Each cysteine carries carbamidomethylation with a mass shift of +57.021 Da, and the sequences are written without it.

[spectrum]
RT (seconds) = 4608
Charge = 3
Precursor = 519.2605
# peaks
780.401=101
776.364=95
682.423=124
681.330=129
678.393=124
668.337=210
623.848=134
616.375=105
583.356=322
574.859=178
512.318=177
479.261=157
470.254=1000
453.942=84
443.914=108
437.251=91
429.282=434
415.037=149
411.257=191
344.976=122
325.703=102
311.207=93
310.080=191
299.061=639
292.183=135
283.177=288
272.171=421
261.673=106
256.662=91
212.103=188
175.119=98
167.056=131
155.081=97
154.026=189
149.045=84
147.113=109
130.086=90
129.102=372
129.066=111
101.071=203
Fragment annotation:
y1	147.11
y4	429.28
y6	681.33
y7	780.40
y12++	623.85
b2	129.07
b3	310.08
b8	776.36
y1-H2O	129.10
y1-NH3	130.09
y5-H3PO4	512.32
y5-H3PO4++	256.66
y6-H3PO4	583.36
y6-H3PO4++	292.18
y7-H3PO4	682.42
y12-H3PO4++	574.86
b3-H3PO4	212.10
b8-H3PO4	678.39
a2	101.07
int. PGK	283.18
ID: GAT(ph)PGKALVAT(ph)PGKK [99%]
Calculated monoisotopic mass: 1554.7572 Da
Protein: Nucleolin (NCL, P19338)
Protein's organism: Homo sapiens

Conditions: Taxonomy: Homo sapiens. Recorded for this sample: health: multiple myeloma; strain: MM.1S; extract: phosphopeptide enrichment (Fe3+-IMAC). Proteins were cut into peptides with trypsin. The instrument in this experiment was Q Exactive Plus; ions were fragmented by HCD.